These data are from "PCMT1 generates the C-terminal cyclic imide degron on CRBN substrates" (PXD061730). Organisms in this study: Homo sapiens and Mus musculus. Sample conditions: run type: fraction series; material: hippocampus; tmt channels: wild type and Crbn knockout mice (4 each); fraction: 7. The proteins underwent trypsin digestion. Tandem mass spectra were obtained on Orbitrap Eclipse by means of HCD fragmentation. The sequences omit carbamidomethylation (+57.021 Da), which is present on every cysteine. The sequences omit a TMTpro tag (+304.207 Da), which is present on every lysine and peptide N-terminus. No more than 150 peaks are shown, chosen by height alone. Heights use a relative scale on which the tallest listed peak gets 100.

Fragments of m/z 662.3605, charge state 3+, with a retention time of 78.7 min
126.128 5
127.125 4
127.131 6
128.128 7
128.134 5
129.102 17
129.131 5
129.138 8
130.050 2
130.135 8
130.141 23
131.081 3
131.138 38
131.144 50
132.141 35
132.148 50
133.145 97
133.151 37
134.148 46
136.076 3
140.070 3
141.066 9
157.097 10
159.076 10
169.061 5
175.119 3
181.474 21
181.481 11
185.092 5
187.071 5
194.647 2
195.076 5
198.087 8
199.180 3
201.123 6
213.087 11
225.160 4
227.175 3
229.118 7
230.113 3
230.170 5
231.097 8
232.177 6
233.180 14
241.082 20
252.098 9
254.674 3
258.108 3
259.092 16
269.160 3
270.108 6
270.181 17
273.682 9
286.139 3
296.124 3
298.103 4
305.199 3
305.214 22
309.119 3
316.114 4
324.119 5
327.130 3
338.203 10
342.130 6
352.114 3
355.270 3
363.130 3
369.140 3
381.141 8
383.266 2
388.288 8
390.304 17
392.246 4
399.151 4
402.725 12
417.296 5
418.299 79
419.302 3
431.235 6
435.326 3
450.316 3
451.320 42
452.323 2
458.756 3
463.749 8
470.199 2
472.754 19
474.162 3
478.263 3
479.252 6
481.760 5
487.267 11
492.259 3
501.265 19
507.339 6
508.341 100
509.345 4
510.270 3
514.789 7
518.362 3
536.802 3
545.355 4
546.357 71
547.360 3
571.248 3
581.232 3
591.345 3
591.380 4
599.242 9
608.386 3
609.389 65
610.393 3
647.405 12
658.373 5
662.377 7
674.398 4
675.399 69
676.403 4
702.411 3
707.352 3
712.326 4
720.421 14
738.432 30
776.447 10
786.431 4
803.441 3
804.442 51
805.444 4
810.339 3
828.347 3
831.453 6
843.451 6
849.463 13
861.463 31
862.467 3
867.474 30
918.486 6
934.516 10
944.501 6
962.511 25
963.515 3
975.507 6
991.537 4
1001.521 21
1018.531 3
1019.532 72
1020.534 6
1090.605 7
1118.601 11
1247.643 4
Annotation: 126.128 reporter, 127.125 reporter, 127.131 reporter, 128.128 reporter, 128.134 reporter, 129.102 GV-CO internal, 129.131 reporter, 129.138 reporter, 130.135 reporter, 130.141 reporter, 131.081 GT-CO internal, 131.138 reporter, 131.144 reporter, 132.141 reporter, 132.148 reporter, 133.145 reporter, 133.151 reporter, 134.148 reporter, 141.066 GT-H2O internal, 157.097 GV internal, 159.076 GT internal, 169.061 EG-H2O internal, 187.071 EG internal, 201.123 VE-CO internal, 213.087 ET-H2O internal, 229.118 VE internal, 230.113 QE-CO internal, 231.097 ET internal, 241.082 EE-H2O internal, 254.674 y2^2, 258.108 QE internal, 259.092 EE internal, 286.139 GVE internal, 298.103 EEG-H2O internal, 305.199 y3^2, 305.214 intact tag, 316.114 EEG internal, 390.304 a1, 418.299 b1, 419.302 b1 iso1, 451.320 y1, 452.323 y1 iso1, 508.341 y2, 509.345 y2 iso1, 518.362 a2, 546.357 b2, 547.360 b2 iso1, 591.380 y3-H2O, 609.389 y3, 610.393 y3 iso1, 647.405 a3, 658.373 b3-NH3, 675.399 b3, 676.403 b3 iso1, 720.421 y4-H2O, 738.432 y4, 776.447 a4, 786.431 b4-H2O, 804.442 b4, 805.444 b4 iso1, 843.451 b5-H2O, 849.463 y5-H2O, 861.463 b5, 862.467 b5 iso1, 867.474 y5, 934.516 a6, 944.501 b6-H2O, 962.511 b6, 963.515 b6 iso1, 991.537 a7, 1001.521 b7-H2O, 1019.532 b7, 1020.534 b7 iso1, 1090.605 a8, 1118.601 b8, 1247.643 b9
Interpretation: IQEEGTGVEETGK - 99%
PTMs: only the fixed ones
Formula: C72[13C]14H143N17[15N]4O31
Theoretical neutral mass: 1984.0610 Da
Error: -0.7 ppm
Explained intensity: 78%
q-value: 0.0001
Protein match: Alpha-2-macroglobulin-P (A2m, Q6GQT1)
Neutral mass: 1984.060 Da
Residues whose order the peaks leave open: none